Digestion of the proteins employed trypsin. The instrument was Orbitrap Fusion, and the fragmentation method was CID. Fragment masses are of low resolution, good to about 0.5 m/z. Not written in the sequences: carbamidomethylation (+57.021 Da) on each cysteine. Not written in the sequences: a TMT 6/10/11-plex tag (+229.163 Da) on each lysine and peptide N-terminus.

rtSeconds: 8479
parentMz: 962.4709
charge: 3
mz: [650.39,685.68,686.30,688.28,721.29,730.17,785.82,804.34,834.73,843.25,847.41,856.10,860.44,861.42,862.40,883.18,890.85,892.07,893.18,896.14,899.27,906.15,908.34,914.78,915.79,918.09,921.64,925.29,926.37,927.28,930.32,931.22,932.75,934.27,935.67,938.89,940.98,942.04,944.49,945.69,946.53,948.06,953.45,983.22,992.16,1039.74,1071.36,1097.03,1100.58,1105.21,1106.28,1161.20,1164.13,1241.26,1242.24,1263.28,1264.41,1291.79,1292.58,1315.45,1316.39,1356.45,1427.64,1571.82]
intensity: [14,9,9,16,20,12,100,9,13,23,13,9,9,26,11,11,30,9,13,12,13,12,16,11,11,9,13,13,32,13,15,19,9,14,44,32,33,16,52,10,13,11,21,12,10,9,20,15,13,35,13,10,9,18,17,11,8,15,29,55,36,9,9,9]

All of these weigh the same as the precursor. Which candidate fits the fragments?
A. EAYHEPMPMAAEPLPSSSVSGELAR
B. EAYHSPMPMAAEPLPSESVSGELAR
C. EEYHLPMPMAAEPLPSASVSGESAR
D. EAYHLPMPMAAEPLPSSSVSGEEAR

The answer is D.

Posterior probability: 99%
Matched peaks: y11 = 1105.21, y13 = 1315.45, b4 = 730.17, b5 = 843.25, b7 = 1071.36, b9++ = 650.39, b10++ = 685.68, b11++ = 721.29, b12++ = 785.82, b13++ = 834.73, b14++ = 890.85, b24++ = 1356.45, b15-H2O++ = 930.32, y11 iso1 = 1106.28, y13 iso1 = 1316.39